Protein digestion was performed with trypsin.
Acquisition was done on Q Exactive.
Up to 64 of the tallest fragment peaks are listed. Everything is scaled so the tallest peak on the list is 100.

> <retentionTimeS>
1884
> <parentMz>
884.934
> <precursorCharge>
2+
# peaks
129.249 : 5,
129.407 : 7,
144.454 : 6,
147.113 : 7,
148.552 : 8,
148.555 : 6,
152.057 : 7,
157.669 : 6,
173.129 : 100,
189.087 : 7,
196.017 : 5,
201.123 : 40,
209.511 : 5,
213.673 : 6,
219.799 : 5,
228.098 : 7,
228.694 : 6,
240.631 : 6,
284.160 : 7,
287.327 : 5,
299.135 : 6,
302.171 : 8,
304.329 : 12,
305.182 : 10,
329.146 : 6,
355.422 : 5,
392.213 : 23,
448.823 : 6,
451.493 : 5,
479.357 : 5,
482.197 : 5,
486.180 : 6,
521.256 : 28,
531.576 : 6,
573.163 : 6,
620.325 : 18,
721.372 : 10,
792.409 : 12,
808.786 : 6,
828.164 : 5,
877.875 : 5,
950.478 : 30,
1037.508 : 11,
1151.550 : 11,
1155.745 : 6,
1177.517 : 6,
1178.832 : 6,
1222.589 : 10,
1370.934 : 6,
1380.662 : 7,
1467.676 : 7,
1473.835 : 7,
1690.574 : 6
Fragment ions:
147.113  y1 +K
305.182  y3 +GT
392.213  y4 +S
521.256  y5 +E
620.325  y6 +V
721.372  y7 +T
792.409  y8 +A
950.478  y10 +GT
1037.508  y11 +S
1151.550  y12 +N
1222.589  y13 +A
1380.662  y15 +GT
201.123  b2 +TV
302.171  b3 +T
284.160  b3-H2O
173.129  a2
189.087  int(TS)
Likeliest peptide: TVTSGTANSGTATVESGTK
Match probability: 0.99
Modifications: none; Elemental formula: C70H121N21O32; Theoretical neutral mass: 1767.8487 Da; Intensity explained: 61%; Bonds covered: 14 of 18; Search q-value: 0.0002; Residues whose order the peaks leave open: T1-V2, G5-T6, G10-T11, G17-T18